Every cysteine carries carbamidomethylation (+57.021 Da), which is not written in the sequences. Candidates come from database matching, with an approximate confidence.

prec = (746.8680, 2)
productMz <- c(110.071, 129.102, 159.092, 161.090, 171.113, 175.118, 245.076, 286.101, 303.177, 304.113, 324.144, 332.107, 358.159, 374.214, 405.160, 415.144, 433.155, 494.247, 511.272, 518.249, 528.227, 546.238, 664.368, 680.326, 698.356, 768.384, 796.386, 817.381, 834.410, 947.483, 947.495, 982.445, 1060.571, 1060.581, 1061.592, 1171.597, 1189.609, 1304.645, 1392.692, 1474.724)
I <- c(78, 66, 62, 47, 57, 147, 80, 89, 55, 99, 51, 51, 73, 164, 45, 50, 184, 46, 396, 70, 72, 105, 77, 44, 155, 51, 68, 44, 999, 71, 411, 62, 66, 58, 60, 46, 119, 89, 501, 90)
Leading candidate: TSDELLHWHAQR
Confidence: 0.99
Mods: none
Explained intensity: 75%
Cleavages seen: 10 of 11
Observed mass: 1491.721 Da
Order not fixed by the main ion series: T1-S2
Annotation: y1+ (175.118); y2+ (303.177); y3+ (374.214); y4+ (511.272); y6+ (834.410); y7+ (947.495); y8+ (1060.581); y9+ (1189.609); y10+ (1304.645); b3+ (304.113); b4+ (433.155); b5+ (546.238); b7+ (796.386); y4-NH3+ (494.247); y5-NH3+ (680.326); y6-NH3+ (817.381); b3-H2O+ (286.101); b4-H2O+ (415.144); b5-H2O+ (528.227); a2+ (161.090); a4+ (405.160); a7+ (768.384); int(DE) (245.076); int(HW) (324.144); int(SDE) (332.107); int(DEL) (358.159); imm H (110.071); imm W (159.092); y8+ isotope (1061.592)

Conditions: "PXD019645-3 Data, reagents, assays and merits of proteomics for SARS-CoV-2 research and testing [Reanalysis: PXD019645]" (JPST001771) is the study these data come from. Sample conditions: material: cells. Peptides were produced with trypsin as the protease. Instrument = Orbitrap Fusion Lumos.